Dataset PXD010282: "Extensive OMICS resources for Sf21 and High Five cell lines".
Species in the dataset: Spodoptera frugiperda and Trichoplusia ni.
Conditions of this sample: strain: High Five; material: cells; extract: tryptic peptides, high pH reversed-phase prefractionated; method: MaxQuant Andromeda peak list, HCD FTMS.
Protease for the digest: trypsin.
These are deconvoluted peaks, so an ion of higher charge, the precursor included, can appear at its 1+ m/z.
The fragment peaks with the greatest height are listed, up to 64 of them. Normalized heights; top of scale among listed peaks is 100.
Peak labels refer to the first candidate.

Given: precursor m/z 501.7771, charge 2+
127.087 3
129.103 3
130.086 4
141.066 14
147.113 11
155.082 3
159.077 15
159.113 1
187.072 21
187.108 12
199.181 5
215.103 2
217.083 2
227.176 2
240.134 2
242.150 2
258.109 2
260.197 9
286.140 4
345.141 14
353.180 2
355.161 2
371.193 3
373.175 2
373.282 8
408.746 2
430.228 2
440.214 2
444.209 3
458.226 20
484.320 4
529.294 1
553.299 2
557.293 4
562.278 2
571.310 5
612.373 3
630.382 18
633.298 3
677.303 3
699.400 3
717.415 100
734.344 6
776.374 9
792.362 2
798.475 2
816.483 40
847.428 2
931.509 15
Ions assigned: {"y1": 147.113, "y2": 260.197, "y3": 373.282, "y5": 630.382, "y6": 717.415, "y7": 816.483, "y7²⁺": 408.746, "y8": 931.509, "b2": 187.072, "b3": 286.140, "b4": 373.175, "y1-H2O": 129.103, "y1-NH3": 130.086, "y5-H2O": 612.373, "y6-H2O": 699.400, "y7-H2O": 798.475, "b4-H2O": 355.161, "a2": 159.077, "internal-VS-CO": 159.113, "internal-VS": 187.108, "internal-LI-CO": 199.181, "internal-DV": 215.103, "internal-SE": 217.083, "internal-LI": 227.176, "internal-QL": 242.150, "internal-EQ": 258.109, "internal-SEQ": 345.141, "internal-EQL-H2O": 353.180, "internal-EQL": 371.193, "internal-VSEQ": 444.209, "internal-SEQL": 458.226}
Candidates:
* ADVSEQLIK | 0.99
Calculated monoisotopic mass: 1001.5393 Da | Precursor error: +0.3 ppm | Cleavages seen: 7 of 8 | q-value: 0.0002 | Precursor neutral mass: 1001.540 Da